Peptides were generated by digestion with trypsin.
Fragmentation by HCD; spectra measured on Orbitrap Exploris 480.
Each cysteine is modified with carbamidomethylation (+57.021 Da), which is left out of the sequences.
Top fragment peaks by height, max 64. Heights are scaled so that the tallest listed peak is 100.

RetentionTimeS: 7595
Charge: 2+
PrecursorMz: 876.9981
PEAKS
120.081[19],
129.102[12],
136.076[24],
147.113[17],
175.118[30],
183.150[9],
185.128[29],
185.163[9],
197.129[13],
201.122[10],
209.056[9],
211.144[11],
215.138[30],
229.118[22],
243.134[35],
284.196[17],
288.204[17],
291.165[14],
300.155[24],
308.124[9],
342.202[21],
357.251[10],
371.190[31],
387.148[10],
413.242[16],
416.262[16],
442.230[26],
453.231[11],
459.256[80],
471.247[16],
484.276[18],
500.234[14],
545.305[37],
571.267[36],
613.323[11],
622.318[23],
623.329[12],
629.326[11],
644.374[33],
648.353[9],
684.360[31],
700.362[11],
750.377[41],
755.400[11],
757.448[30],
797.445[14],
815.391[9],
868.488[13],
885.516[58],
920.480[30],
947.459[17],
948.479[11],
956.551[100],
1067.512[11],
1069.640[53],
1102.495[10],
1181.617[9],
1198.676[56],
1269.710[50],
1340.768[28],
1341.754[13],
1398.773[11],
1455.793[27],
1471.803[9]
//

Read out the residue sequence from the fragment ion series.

The neutral mass of the precursor (m/z 876.9981, 2+) is 1751.982 Da.

y series, reading in from the C-terminus, initial value water plus a proton (19.018):
y1 175.118: +156.100 = R
y2 288.204: +113.086 = L/I
y3 416.262: +128.058 = Q
y4 545.305: +129.043 = E
y5 644.374: +99.069 = V
y6 757.448: +113.074 = L/I
y7 885.516: +128.068 = Q
y8 956.551: +71.035 = A
y9 1069.640: +113.089 = L/I
y10 1198.676: +129.036 = E
y11 1269.710: +71.034 = A
y(n) 1455.793: +186.083 = a gap that could be W, or A + D, or E + G, or S + V
Between the last y ion and the whole peptide (MH+): 297.20 = unidentified residues

b-ion ladder, read starting at the N-terminus, from a single proton (1.007):
b2 185.128: +184.121 = a gap that could be A + L/I
b4 413.242: +228.114 = a gap that could be D + L/I, or E + V
b5 484.276: +71.034 = A
b7 684.360: +200.084 = a gap that could be A + E
b8 797.445: +113.085 = L/I
b9 868.488: +71.043 = A

From b 185.128, y 1455.793 and the neutral mass: 113.08 = L/I
From b 413.242, y 1455.793 and the neutral mass: 115.04 = D

Together the steps give (184.121 Da)LDAAELAQLVEQLR, with each open stretch written as its mass. I and L are not distinguished.

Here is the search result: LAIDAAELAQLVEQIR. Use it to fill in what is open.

LA accounts for the 184.121 gap (calc. 184.121).
The peptide's calculated mass is 1751.978 Da.

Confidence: secure, 99%
Fragment ions: y1 at 175.12; y2 at 288.20; y3 at 416.26; y4 at 545.31; y5 at 644.37; y6 at 757.45; y7 at 885.52; y8 at 956.55; y9 at 1069.64; y10 at 1198.68; y11 at 1269.71; y12 at 1340.77; y13 at 1455.79; b2 at 185.13; b4 at 413.24; b5 at 484.28; b7 at 684.36; b8 at 797.45; b9 at 868.49; int. ID-CO at 201.12; int. EL-CO at 215.14; int. ID at 229.12; int. EL at 243.13; int. AID at 300.16; int. LVE at 342.20; int. EQI at 371.19; int. ELAQ at 442.23